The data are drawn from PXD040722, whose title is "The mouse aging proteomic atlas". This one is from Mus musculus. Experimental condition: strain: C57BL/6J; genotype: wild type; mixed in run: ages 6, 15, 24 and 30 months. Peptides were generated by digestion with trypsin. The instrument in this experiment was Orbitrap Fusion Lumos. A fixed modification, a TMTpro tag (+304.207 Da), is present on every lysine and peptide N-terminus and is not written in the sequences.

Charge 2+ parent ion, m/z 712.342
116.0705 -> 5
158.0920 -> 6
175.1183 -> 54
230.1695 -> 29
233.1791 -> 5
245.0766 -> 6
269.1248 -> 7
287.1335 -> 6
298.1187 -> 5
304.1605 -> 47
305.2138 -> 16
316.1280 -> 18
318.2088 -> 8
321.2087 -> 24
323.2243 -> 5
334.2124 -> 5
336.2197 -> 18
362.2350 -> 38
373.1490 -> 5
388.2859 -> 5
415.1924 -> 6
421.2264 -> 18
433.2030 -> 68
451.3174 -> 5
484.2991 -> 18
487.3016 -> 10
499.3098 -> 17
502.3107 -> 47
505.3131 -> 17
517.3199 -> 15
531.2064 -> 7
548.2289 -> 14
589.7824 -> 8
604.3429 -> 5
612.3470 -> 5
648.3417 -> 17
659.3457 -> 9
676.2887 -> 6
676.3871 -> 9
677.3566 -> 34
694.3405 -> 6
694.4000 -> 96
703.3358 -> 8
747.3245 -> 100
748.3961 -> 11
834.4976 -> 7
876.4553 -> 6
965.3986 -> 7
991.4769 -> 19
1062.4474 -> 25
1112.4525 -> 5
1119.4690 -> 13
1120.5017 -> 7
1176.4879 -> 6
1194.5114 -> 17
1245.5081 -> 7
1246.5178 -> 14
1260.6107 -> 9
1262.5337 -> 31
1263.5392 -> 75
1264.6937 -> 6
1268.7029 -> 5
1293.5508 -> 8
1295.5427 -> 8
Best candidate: GPW[+31.9898]AQDEER (confidence 0.90)
Molecular formula: C54[13C]7H91N15[15N]2O22 | Calculated mass: 1422.6700 Da | Explained intensity: 45% | Cleavages seen: 8 of 8 | From protein: Ladinin-1 (Lad1, P57016) | Location: 150-158
Matched peaks: 175.1183 = y1+, 304.1605 = y2+, 433.2030 = y3+, 548.2289 = y4+, 676.2887 = y5+, 747.3245 = y6+, 965.3986 = y7+, 1062.4474 = y8+, 362.2350 = b1+, 677.3566 = b3+, 748.3961 = b4+, 876.4553 = b5+, 991.4769 = b6+, 158.0920 = y1-NH3+, 287.1335 = y2-NH3+, 415.1924 = y3-H2O+, 531.2064 = y4-NH3+, 659.3457 = b3-H2O+, 703.3358 = parent-H2O++, 245.0766 = DE internal, 316.1280 = PW[+31.9898] internal, 305.2138 = cleaved tag